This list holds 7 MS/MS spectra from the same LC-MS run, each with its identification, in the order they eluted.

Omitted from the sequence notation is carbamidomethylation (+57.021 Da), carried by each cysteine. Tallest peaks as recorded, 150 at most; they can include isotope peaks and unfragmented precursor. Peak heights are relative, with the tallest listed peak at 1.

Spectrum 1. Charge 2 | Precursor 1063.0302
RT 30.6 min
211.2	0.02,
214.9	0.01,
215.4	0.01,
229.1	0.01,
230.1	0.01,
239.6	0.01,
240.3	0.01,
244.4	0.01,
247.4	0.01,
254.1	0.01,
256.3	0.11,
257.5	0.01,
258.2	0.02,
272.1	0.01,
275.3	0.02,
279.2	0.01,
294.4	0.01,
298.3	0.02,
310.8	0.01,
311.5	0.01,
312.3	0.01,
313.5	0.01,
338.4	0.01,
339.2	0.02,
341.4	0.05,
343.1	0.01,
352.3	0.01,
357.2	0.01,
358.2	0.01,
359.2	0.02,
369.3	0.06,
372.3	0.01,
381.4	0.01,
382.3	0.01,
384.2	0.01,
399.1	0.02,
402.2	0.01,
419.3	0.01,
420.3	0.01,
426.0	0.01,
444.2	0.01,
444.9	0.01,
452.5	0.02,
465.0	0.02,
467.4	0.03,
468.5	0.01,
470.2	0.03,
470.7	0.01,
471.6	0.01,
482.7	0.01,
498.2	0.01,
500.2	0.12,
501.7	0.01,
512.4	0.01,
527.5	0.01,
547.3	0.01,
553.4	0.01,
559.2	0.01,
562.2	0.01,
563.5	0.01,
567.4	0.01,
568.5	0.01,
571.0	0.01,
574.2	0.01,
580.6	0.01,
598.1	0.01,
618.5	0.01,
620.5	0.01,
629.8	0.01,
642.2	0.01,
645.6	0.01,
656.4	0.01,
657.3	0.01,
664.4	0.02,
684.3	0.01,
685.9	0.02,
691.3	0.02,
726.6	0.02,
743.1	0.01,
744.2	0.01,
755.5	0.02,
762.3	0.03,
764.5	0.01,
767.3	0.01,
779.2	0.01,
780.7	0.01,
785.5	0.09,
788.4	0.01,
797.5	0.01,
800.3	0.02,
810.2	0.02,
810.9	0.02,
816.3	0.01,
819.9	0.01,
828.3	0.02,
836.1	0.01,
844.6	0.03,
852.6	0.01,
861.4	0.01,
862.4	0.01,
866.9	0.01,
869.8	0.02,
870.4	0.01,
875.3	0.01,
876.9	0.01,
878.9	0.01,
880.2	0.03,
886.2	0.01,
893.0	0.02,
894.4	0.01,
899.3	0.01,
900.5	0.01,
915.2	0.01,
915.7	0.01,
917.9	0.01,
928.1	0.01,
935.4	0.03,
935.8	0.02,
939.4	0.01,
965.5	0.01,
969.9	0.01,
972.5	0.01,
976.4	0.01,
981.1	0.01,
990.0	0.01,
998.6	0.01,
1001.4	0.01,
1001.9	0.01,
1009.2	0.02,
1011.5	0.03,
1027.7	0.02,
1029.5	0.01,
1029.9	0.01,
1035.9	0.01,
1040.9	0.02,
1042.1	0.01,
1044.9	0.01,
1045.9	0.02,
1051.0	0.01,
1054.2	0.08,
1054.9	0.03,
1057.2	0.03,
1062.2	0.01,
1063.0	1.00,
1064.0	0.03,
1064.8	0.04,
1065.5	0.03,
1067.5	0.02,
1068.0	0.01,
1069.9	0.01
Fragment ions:
256.3	b3
258.2	y2-NH3
275.3	y2
341.4	a4
369.3	b4
452.5	b5-H2O
470.2	b5
500.2	y4
726.6	b7
785.5	y6
797.5	b8
900.5	y7
1011.5	y8-H2O
1027.7	y18^2
1029.5	y8
1054.2	precursor-H2O^2
Possible identities:
- AALLTQQADSPEDREPQQK: 99%

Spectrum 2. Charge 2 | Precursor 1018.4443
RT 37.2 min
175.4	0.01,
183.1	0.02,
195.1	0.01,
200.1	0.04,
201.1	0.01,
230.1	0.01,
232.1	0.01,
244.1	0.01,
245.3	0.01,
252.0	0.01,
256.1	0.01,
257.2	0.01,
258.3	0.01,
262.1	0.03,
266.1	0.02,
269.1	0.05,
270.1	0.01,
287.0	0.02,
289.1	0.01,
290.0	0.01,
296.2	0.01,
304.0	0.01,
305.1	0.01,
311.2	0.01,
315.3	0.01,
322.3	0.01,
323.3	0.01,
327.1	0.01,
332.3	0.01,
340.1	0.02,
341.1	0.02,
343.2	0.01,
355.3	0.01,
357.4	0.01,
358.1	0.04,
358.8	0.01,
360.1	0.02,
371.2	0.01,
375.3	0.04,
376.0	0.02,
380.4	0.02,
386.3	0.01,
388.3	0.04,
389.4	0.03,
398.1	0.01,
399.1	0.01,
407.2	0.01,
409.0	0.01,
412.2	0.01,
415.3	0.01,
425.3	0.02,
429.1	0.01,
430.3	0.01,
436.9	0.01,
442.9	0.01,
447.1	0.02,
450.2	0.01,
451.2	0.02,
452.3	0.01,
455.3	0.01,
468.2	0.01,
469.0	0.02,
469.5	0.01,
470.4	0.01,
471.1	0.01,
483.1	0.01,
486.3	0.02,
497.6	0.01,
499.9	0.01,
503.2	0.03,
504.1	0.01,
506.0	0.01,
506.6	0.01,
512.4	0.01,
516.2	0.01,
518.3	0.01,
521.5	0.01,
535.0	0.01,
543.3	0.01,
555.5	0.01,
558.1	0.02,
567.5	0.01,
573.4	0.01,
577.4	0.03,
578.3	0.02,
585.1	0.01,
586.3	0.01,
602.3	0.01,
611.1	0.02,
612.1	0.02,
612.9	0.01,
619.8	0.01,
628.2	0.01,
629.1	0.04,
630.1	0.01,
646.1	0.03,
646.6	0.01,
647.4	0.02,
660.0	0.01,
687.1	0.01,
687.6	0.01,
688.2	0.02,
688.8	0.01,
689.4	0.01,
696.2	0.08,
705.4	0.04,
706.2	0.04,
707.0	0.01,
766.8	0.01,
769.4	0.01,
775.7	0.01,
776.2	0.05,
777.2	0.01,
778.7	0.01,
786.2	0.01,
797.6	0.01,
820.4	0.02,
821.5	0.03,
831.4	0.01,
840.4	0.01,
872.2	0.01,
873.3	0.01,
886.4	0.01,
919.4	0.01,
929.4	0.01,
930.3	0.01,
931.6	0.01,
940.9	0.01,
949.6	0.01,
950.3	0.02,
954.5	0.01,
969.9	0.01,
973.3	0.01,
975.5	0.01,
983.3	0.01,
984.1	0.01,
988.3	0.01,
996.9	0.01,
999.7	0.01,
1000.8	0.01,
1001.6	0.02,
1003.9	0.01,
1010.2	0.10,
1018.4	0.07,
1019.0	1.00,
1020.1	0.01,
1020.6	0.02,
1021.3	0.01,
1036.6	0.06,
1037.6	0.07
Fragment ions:
183.1	b2-NH3
200.1	b2
257.2	b3
262.1	y2
340.1	b4-H2O
341.1	b4-NH3
358.1	b4
375.3	y3
468.2	b5-H2O
486.3	b5
577.4	y5
628.2	b6-H2O
646.1	b6
696.2	y13^2
705.4	y6
776.2	y14^2
820.4	y7
949.6	y8
1036.6	y9
Possible identities:
- AQGTQCPGAESEDQAMLSR: 99%

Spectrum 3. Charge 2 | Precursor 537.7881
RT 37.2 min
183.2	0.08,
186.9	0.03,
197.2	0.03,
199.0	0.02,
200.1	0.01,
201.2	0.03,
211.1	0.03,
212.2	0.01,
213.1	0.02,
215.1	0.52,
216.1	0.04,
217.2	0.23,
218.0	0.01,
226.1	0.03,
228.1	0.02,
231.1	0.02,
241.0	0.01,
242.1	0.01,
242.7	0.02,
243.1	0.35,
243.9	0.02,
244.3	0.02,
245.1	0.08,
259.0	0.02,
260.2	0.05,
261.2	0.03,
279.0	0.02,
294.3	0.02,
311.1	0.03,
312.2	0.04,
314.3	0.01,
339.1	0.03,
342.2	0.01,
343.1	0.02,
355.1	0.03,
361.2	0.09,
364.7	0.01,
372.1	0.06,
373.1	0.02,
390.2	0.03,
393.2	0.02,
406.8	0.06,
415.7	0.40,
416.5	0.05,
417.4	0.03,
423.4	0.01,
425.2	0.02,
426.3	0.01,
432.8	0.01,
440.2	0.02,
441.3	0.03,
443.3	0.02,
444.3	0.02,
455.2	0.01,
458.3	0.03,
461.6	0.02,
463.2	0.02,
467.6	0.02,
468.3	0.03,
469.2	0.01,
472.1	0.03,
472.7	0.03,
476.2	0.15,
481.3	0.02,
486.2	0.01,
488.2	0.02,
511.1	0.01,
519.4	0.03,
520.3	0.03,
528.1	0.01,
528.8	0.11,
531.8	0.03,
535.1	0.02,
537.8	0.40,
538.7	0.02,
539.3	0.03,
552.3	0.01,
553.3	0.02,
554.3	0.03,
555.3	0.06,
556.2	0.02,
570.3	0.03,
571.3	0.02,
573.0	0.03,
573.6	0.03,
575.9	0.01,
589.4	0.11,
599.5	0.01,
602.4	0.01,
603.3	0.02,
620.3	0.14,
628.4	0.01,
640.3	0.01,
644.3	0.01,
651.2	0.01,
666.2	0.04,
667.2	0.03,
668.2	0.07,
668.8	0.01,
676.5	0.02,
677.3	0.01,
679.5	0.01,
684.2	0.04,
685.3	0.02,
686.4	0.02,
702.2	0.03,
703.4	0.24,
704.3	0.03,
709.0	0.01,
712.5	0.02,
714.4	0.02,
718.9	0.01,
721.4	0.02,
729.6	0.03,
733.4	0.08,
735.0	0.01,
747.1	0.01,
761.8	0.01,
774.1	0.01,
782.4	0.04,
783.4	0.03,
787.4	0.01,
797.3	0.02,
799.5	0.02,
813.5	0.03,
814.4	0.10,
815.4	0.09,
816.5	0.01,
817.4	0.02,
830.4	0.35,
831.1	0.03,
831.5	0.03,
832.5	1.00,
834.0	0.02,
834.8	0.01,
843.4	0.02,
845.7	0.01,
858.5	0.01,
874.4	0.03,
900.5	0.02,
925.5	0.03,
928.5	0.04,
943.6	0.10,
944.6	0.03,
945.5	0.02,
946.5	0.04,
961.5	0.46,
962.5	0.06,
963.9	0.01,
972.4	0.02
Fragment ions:
215.1	a2
243.1	b2
260.2	y2
361.2	y3
372.1	b3
468.3	b4-H2O
476.2	y4
528.8	precursor-H2O^2
589.4	y5
703.4	y6
704.3	y6 M+1
797.3	b7-H2O
814.4	y7-H2O
832.5	y7
928.5	b8
943.6	y8-H2O
961.5	y8
962.5	y8 M+1
Possible identities:
- LEENIDTIK: 99%

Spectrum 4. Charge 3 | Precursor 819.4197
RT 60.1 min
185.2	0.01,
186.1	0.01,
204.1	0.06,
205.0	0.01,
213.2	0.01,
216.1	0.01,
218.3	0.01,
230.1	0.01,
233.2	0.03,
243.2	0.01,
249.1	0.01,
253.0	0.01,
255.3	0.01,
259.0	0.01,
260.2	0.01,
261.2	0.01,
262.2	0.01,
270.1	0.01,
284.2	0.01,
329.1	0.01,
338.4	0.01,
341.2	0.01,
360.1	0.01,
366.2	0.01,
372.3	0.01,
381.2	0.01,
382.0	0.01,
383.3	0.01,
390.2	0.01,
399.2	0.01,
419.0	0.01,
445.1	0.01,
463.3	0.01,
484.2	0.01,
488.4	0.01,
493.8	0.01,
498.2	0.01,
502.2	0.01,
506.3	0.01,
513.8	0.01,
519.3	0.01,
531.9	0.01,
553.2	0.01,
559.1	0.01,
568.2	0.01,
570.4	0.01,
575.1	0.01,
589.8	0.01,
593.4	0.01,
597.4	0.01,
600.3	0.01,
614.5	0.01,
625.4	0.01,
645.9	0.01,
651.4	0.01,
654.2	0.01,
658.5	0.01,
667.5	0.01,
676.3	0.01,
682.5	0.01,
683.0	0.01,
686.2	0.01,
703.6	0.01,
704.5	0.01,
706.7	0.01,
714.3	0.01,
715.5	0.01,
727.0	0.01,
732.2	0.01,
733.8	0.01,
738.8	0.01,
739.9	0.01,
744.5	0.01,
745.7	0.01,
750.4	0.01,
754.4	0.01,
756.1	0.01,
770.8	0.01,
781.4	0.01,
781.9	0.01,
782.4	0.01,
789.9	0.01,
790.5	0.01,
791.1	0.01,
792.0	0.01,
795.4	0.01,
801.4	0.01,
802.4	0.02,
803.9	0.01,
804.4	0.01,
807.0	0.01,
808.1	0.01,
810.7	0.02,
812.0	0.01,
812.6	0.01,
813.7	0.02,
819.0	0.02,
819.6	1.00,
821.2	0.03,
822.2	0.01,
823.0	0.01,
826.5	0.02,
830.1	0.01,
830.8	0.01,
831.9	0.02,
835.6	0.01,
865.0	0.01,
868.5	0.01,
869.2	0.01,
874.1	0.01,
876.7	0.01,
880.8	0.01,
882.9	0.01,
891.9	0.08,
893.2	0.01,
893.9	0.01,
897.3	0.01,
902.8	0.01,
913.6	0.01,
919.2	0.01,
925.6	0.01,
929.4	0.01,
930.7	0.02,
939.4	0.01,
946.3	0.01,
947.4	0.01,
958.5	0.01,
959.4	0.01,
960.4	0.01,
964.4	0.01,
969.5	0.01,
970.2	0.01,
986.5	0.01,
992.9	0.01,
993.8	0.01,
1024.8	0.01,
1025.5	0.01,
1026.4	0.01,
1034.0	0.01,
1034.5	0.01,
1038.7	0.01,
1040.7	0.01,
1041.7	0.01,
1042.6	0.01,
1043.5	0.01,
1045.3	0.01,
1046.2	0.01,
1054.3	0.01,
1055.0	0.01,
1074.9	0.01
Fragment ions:
233.2	a2
261.2	b2
284.2	y2
381.2	y3
390.2	b3
519.3	b4
803.9	y14^2
868.5	y15^2
919.2	y16^2
969.5	y17^2
1034.5	y18^2
1041.7	y9
Possible identities:
- FLEETTESLVEHPIHAELPHK: 99%

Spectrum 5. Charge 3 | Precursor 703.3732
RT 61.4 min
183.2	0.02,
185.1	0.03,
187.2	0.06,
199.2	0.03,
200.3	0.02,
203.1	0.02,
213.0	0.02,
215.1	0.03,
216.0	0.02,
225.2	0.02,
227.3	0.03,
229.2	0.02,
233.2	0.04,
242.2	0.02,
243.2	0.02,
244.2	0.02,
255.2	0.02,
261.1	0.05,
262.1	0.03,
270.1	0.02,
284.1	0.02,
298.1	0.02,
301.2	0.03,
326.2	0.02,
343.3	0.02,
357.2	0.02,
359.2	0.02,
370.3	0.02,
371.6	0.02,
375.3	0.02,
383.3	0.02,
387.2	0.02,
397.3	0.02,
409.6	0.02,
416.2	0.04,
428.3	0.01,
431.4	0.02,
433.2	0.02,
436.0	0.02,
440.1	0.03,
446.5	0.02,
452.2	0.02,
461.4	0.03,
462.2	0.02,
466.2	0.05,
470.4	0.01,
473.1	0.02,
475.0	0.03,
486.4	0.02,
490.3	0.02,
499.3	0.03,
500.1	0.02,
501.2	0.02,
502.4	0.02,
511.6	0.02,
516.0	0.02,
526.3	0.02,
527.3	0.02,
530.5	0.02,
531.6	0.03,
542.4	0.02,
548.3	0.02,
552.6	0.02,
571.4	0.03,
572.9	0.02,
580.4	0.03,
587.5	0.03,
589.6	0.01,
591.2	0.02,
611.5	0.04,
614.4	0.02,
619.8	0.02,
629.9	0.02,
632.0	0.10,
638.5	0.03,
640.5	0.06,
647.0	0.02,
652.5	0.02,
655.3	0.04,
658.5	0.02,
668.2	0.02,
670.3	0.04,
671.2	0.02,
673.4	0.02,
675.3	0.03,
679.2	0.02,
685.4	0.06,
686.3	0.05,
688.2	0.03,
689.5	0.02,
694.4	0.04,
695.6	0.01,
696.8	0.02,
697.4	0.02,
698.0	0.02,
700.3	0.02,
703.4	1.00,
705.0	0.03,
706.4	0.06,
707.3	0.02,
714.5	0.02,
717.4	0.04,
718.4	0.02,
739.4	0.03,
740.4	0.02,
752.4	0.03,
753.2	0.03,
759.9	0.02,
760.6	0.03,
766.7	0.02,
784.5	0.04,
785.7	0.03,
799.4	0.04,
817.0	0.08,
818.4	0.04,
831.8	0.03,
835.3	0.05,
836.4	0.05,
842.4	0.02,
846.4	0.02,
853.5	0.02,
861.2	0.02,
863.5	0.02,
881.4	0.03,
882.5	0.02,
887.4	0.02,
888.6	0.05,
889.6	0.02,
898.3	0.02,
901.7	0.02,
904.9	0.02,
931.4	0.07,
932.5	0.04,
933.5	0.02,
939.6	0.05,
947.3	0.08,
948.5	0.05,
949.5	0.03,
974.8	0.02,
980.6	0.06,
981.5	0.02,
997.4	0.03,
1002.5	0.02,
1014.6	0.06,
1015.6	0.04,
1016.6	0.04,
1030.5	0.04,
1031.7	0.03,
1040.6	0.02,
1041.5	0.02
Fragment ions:
326.2	b3
416.2	y4
526.3	b5
640.5	y6
655.3	y13^2
685.4	b13^2
739.4	y7
799.4	b7
931.4	b18^2
939.6	y9
1040.6	y10
1041.5	y10 M+1
Possible identities:
- VPEVTCIPTATSLVSHPATK: 99%

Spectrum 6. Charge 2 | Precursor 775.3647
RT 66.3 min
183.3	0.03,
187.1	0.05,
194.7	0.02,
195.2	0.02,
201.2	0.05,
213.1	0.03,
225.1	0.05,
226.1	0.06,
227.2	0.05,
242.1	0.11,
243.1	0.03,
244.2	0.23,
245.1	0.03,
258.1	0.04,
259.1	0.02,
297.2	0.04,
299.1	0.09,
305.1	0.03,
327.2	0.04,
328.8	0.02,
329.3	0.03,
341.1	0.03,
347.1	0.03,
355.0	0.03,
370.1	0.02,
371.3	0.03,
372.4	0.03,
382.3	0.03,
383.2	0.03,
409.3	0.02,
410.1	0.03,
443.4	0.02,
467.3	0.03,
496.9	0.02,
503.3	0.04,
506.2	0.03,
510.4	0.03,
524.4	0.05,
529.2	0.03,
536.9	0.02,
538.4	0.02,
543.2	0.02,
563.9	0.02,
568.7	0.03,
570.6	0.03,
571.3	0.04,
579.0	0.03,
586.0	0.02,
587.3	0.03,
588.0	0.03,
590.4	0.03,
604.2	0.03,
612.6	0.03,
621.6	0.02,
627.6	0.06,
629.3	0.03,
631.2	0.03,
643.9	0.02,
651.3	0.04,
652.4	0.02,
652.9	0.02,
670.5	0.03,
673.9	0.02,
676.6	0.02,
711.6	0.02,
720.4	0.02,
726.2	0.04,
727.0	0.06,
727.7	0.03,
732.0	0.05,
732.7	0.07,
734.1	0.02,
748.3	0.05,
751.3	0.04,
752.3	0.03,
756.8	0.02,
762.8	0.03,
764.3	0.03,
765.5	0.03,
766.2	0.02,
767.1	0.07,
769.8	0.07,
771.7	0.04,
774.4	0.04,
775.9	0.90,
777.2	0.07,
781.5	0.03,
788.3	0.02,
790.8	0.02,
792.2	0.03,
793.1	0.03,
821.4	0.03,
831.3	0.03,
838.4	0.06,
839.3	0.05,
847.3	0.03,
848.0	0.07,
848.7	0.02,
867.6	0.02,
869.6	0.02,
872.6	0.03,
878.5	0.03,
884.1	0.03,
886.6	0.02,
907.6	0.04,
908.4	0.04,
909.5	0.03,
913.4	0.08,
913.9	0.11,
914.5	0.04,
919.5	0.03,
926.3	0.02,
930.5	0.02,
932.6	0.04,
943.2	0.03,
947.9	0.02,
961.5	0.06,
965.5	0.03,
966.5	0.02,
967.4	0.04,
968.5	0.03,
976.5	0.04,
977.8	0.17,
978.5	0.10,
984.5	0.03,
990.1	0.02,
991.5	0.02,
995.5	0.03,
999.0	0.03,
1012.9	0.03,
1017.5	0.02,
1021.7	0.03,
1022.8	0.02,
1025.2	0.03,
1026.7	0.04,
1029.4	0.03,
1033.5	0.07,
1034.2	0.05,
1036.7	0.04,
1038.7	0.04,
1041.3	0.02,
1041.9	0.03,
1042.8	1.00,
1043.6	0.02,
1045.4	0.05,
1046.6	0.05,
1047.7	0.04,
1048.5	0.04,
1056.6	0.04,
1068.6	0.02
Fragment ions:
244.2	y2
297.2	b4
913.4	y7
Possible identities:
- (-17.03)-QAGGLGGLHWCGEPK: 90%

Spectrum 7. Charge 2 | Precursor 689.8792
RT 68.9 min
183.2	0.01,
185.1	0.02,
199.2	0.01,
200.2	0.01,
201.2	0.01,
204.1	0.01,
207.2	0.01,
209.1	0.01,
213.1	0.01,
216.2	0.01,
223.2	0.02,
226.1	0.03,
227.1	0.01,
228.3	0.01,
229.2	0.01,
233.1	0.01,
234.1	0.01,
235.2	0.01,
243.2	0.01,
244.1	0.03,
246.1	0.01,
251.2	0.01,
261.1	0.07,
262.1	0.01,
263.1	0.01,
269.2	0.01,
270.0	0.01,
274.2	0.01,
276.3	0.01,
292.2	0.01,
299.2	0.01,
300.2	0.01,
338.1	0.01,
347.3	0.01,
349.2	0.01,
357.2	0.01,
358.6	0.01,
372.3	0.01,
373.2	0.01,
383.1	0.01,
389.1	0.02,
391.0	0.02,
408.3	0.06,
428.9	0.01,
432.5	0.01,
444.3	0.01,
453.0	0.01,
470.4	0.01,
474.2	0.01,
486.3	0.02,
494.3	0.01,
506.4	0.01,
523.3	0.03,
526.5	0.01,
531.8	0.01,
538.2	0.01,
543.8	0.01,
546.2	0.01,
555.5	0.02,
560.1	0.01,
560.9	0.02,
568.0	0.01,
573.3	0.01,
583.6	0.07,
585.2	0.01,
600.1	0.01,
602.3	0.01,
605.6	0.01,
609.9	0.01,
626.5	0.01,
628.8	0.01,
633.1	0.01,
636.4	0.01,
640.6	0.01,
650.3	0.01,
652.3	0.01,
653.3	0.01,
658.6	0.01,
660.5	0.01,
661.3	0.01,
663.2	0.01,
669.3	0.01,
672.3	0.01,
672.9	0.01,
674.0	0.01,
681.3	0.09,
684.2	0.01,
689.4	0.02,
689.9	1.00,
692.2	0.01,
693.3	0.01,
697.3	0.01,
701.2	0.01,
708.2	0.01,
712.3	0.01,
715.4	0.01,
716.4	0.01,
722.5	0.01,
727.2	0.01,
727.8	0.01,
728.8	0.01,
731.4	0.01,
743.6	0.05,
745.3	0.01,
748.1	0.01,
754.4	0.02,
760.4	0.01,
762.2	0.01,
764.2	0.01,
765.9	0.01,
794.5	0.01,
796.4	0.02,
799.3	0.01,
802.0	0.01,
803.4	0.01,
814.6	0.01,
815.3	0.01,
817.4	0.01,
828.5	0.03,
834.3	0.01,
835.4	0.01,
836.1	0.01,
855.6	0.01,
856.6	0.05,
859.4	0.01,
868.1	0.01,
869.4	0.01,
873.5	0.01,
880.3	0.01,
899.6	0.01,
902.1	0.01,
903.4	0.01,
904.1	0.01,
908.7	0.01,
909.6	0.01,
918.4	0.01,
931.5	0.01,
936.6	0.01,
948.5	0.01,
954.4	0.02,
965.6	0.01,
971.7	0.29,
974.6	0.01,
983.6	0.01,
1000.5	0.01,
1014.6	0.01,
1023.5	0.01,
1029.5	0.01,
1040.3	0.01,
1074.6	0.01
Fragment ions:
244.1	y2-NH3
261.1	y2
408.3	y3
470.4	b4
506.4	y4-NH3
523.3	y4
583.6	b5
681.3	precursor-H2O^2
743.6	b6
796.4	y6
828.5	a7
856.6	b7
909.6	y7
971.7	b8
Possible identities:
- RLSLLCIDFNK: 99%

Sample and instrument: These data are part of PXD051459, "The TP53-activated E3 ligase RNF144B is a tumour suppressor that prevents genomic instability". Source species: Mus musculus. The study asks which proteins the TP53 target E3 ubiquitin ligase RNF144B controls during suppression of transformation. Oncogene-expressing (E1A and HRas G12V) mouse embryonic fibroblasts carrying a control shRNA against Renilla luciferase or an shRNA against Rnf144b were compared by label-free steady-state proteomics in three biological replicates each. Recorded for this sample: material: oncogene-expressing (E1A, HRas G12V) mouse embryonic fibroblasts; genotype: Rnf144b knockdown (shRNA); medium: DMEM with 10% FBS. The protease here was trypsin. Fragment spectra were generated by HCD and measured on Orbitrap Eclipse. The fragment scans are low resolution (about ±0.5 m/z).